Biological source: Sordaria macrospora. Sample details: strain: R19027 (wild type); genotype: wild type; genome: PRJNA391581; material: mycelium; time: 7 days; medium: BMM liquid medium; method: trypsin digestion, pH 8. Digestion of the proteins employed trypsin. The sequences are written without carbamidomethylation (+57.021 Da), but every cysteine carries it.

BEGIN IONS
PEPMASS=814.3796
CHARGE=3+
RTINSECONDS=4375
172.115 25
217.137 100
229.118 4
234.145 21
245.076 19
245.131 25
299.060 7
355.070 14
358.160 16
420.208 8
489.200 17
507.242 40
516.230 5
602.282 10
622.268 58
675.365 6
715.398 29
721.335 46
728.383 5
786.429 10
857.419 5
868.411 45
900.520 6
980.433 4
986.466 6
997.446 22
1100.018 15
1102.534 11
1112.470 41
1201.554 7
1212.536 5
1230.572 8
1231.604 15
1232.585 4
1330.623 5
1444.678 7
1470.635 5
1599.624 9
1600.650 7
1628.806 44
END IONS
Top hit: MIEDLLKEEEVDEFVDSGESK [0.99]
Modified residues: none
Molecular formula: C104H165N23O42S
Calculated mass: 2440.1203 Da
Error: -1.4 ppm
Matched intensity: 66%
Source protein: Phosphoribulokinase/uridine kinase domain-containing protein (SMACR_05577, A0A8S8ZCX4)
Explained peaks:
234.145,y2
420.208,y4
507.242,y5
622.268,y6
721.335,y7
868.411,y8
997.446,y9
1112.470,y10
245.131,b2
489.200,b4
602.282,b5
1444.678,b12
217.137,a2
229.118,internal-DL
245.076,internal-ED
358.160,internal-IED
516.230,internal-KEEE